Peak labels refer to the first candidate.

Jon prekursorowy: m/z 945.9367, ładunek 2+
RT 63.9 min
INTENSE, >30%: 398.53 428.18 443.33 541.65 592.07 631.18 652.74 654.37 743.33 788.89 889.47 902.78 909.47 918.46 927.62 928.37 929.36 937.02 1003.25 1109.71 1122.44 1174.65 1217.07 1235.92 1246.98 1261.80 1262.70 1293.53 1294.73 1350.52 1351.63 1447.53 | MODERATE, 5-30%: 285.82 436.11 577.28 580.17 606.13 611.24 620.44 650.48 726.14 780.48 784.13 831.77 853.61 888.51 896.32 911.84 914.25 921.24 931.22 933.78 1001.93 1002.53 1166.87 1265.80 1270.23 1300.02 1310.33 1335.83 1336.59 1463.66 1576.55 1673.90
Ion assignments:
ion	m/z
y7	889.47
y11	1293.53
y12	1350.52
y13	1463.66
y14	1576.55
y14^2	788.89
y15^2	853.61
b4	428.18
b10	1002.53
b12	1335.83
b6-H2O	580.17
prec-H2O^2	937.02
Proposed sequence: ANELLGADFAWFDVEGH, very high, 99%
PTMs: none | Formula: C87H119N21O27 | Explained intensity: 21% | Backbone bonds with an ion: 7 of 16 | Order not shown by the fragments: A1-N2, A7-A10, W11-F12, D13-H17

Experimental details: The sample originates from Verticillium longisporum. Sample details: strain: Vl43; material: culture supernatant (exoproteome); medium: simulated xylem medium; time: 4 days in test medium after 4 days pre-culture. Proteins were proteolysed with trypsin. Fragment spectra were generated by CID and measured on LTQ Orbitrap Velos. Fragment tolerance: 0.5 m/z.